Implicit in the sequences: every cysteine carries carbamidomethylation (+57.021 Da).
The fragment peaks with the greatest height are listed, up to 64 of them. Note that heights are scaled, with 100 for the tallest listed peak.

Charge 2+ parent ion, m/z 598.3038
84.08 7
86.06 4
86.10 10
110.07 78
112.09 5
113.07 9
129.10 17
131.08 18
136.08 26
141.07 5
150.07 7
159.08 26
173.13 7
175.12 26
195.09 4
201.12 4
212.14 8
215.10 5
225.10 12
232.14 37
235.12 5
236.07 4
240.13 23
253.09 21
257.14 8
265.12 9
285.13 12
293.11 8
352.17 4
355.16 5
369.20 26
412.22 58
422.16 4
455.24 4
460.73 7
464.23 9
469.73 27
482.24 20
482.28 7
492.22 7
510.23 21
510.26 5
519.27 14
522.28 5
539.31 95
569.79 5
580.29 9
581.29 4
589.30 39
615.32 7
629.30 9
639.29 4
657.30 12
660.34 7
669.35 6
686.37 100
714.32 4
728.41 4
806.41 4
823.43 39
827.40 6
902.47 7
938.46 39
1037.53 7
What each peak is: [(175.12, "y1 +R"), (232.14, "y2 +G"), (369.20, "y3 +H"), (482.28, "y4 +L"), (539.31, "y5 +G"), (686.37, "y6 +F"), (823.43, "y7 +H"), (412.22, "y7(2+)"), (938.46, "y8 +D"), (469.73, "y8(2+)"), (1037.53, "y9 +V"), (519.27, "y9(2+)"), (569.79, "y10(2+) +T"), (159.08, "b2 +GT"), (510.23, "b5 +VDH"), (657.30, "b6 +F"), (714.32, "b7 +G"), (827.40, "b8 +L"), (352.17, "y3-17"), (522.28, "y5-17"), (669.35, "y6-17"), (806.41, "y7-17"), (460.73, "y8-18(2+)"), (510.26, "y9-18(2+)"), (141.07, "b2-18"), (240.13, "b3-18"), (355.16, "b4-18"), (492.22, "b5-18"), (639.29, "b6-18"), (131.08, "a2"), (482.24, "a5"), (629.30, "a6"), (589.30, "precursor-18(2+)"), (173.13, "int(TV-28)"), (195.09, "int(HG)"), (201.12, "int(TV)"), (215.10, "int(VD)"), (225.10, "int(DH-28)"), (253.09, "int(DH)"), (257.14, "int(HF-28)"), (285.13, "int(HF)"), (455.24, "int(HFGL)"), (86.10, "imm(L/I)"), (110.07, "imm(H)"), (112.09, "imm(R-17)")]
Peptide call: GTVDHFGLHGR - high
Elemental formula: C52H78N18O15
Theoretical neutral mass: 1194.5894 Da
Precursor error: +3.0 ppm
Matched intensity: 85%
Order not fixed by the main ion series: none

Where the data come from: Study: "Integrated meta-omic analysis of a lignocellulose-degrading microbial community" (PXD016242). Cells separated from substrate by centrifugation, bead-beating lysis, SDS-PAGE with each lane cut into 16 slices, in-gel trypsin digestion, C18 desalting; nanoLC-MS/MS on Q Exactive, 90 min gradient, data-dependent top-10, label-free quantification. Sample conditions: organism: SEM1b microbial consortium (Ruminiclostridium thermocellum, Coprothermobacter proteolyticus, Methanothermobacter thermautotrophicus and others); material: cells from culture; medium: spruce cellulose medium; time: 38 h. Protease for the digest: trypsin. The peptide ions were fragmented by HCD; the mass spectrometer was Q Exactive.